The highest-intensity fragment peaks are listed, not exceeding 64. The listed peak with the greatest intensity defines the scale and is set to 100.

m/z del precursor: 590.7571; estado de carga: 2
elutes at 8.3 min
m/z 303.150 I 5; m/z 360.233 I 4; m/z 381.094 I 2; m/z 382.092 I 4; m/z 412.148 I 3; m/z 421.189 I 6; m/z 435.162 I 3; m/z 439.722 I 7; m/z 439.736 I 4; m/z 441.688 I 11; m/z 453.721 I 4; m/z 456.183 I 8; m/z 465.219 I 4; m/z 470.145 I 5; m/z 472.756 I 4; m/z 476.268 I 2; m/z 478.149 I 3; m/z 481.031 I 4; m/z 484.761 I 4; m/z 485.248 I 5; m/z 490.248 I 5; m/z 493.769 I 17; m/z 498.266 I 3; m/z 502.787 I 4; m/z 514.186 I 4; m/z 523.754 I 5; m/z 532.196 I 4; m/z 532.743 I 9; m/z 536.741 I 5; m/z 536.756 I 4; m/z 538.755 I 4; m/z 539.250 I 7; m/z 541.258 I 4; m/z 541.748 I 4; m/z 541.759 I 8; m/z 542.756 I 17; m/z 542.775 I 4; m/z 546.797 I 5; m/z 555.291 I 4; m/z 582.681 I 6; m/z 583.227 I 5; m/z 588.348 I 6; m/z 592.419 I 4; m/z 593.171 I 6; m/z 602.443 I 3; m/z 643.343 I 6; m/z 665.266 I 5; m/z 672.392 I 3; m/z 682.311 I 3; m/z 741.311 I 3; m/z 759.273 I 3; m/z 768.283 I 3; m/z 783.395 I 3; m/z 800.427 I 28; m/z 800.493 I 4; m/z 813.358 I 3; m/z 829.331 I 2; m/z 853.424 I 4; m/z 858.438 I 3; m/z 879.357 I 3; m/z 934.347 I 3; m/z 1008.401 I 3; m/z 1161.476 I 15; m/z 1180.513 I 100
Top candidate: Y(ph)HPDEVGKR
Match confidence: strong
PTMs: phosphorylation on Y1
Molecular formula: C48H74N15O18P
Mass error: -6.6 ppm
Backbone bonds with an ion: 4 of 8
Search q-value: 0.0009
Species: Homo sapiens
Measured neutral mass: 1179.500 Da
Fragment ions: 360.233: y3 | 381.094: b2 | 478.149: b3 | 588.348: y5 | 593.171: b4 | 783.395: y7-17 | 800.427: y7 | 1180.513: precursor

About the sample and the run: The sample was sourced from Homo sapiens. The digesting enzyme was trypsin.